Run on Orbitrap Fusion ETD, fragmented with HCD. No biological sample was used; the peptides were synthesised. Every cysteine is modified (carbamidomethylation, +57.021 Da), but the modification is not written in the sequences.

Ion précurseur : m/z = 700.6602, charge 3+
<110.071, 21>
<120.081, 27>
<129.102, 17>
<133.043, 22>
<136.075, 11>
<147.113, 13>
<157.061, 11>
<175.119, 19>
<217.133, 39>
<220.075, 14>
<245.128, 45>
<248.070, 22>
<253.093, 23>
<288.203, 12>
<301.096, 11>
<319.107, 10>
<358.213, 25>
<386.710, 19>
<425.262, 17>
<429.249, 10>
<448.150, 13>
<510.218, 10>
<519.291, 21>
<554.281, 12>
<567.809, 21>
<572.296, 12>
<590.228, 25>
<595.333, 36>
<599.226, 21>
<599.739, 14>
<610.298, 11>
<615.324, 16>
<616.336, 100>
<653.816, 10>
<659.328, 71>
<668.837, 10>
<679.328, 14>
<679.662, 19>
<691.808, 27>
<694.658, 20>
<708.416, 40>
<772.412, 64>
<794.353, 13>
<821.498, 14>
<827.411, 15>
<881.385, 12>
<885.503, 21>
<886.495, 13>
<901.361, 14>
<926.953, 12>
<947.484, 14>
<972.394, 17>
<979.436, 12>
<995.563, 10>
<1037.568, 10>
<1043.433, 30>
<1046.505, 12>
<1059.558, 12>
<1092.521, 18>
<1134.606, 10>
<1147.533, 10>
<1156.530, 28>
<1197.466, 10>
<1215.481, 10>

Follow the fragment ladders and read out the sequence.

With m/z 700.6602 and charge 3+, the precursor has a neutral mass of 2098.959 Da.

Series: y; read from: C-terminus; start: water plus a proton (19.018):
y1 175.119: +156.101 = R
y2 288.203: +113.084 = L/I
y3 425.262: +137.059 = H
y4 572.296: +147.034 = M(+15.99)
y5 659.328: +87.032 = S
y6 772.412: +113.084 = L/I
y7 885.503: +113.091 = L/I
y9 1059.558: +174.055 = a gap consistent with S + S
Difference between MH+ and the last y ion: 1040.41 = an unassigned stretch

Reading the b ions from the N-terminus, with a proton (1.007) as the start:
b(n) 319.107: +318.100 = an unassigned stretch
b(n) 448.150: +129.043 = E
b(n) 794.353: +346.203 = an unassigned stretch
b(n) 881.385: +87.032 = S
b(n) 1215.481: +334.096 = an unassigned stretch

Given the precursor mass, the b ion at 881.385 and the y ion at 1059.558 break bonds that are 160.03 apart: C(+57.02)

The steps fix <gap 318.100>E<gap 346.203>SC<gap 174.055>LLSM(ox)HLR, where a mass stands for residues that they leave open. Mass does not tell L from I, so L stands for either.

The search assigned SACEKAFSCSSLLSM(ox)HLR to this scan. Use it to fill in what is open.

318.100 = SAC(cam) (calculated 318.100)
346.203 = KAF (calculated 346.200)
174.055 = SS (calculated 174.064)
Its calculated mass is 2098.960 Da, and the precursor gives 2098.959.

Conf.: confident
Peaks accounted for: imm. H 110.071, imm. F 120.081, imm. C(cam) 133.043, y1 175.119, y2 288.203, b3-H2O 301.096, b3 319.107, y6 2+ 386.710, y3 425.262, b4 448.150, y4-H2O 554.281, y4 572.296, y5-CH4SO 595.333, y10 2+ 610.298, y11 2+ 653.816, y5 659.328, parent-CH4SO 3+ 679.328, parent-CH4SO 3+ 13C 679.662, parent-H2O 3+ 694.658, y6-CH4SO 708.416, y6 772.412, b7 794.353, y7-CH4SO 821.498, b8 881.385, y7 885.503, y7 13C 886.495, y9-CH4SO 995.563, y9 1059.558, b11-H2O 1197.466, b11 1215.481